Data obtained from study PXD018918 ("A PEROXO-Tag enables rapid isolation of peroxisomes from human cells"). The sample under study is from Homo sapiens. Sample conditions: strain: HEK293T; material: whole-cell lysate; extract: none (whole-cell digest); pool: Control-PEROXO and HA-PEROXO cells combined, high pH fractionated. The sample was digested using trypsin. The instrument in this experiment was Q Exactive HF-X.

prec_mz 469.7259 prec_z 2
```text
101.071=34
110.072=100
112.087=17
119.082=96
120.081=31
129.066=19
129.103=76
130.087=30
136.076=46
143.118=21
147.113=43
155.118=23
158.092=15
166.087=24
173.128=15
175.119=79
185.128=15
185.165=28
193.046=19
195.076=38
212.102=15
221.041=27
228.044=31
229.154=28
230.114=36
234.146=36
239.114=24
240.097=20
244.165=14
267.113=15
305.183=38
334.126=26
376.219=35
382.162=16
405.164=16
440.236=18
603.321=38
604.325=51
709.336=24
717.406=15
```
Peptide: TQC(mmts)ALAASK
Confidence in the match: 99%
Also possible: nothing close
Modifications: methylthio (MMTS) blocking on C3
Calculated mass: 937.4361 Da
Mass error: +1.2 ppm
Share of listed intensity explained: 32%
Species: Homo sapiens
Residues the ladder does not order: T1-Q2, C3-L5
Peaks accounted for:
- 101.071: Imm-Q
- 129.103: y1-H2O
- 130.087: y1-NH3
- 147.113: y1
- 212.102: b2-H2O
- 230.114: b2
- 234.146: y2
- 305.183: y3
- 334.126: C(mmts)AL internal
- 376.219: y4
- 405.164: C(mmts)ALA internal
- 709.336: y7